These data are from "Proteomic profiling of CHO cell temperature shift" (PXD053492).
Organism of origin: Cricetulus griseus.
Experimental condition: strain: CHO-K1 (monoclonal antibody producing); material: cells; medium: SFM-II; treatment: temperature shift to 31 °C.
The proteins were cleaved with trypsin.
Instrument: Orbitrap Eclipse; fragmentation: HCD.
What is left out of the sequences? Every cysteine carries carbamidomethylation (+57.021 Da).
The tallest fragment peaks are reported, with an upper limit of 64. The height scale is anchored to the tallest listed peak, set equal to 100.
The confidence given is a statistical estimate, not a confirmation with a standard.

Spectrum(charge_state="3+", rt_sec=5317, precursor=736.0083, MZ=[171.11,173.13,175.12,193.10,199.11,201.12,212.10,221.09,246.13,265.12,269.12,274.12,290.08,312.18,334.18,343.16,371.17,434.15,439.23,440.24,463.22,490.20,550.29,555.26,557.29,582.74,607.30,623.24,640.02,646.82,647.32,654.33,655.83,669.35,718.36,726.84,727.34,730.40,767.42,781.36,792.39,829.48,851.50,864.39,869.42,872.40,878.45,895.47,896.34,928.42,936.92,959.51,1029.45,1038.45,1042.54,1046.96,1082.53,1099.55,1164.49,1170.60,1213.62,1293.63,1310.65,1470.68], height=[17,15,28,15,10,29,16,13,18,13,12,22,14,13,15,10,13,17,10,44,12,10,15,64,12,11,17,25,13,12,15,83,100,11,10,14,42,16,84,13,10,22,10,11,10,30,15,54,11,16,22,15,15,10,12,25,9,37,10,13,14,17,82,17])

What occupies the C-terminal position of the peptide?
R = arginine.

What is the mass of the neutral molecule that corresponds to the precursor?
In daltons, 2205.003, from (m/z − 1.00728) × 3.

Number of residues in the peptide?
The peptide has 18 residues.

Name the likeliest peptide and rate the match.
IGYECLCPNGFQLVDQHR (high)

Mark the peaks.
- y1, 175.12
- y2, 312.18
- y3, 440.24
- y4, 555.26
- y5, 654.33
- y6, 767.42
- y7, 895.47
- y8, 1042.54
- y9, 1099.55
- y9 2+, 550.29
- y10, 1213.62
- y10 2+, 607.30
- y11, 1310.65
- y11 2+, 655.83
- y12, 1470.68
- y13 2+, 792.39
- y14 2+, 872.40
- y15 2+, 936.92
- y17 2+, 1046.96
- b2, 171.11
- b3, 334.18
- b4, 463.22
- b5, 623.24
- b10, 1164.49
- y7-NH3, 878.45
- y7-H2O 2+, 439.23
- y9-NH3, 1082.53
- y11-NH3, 1293.63
- y11-H2O 2+, 646.82
- y11-NH3 2+, 647.32
- y12-H2O 2+, 726.84
- y12-NH3 2+, 727.34
- y15-NH3 2+, 928.42
- y17-NH3 2+, 1038.45
- int. GY-CO, 193.10
- int. PN, 212.10
- int. GY, 221.09
- int. CL-CO, 246.13
- int. PNG, 269.12
- int. CL, 274.12
- int. EC, 290.08
- int. VDQ, 343.16
- int. LCP, 371.17
- int. CLC, 434.15

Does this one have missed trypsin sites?
No, none.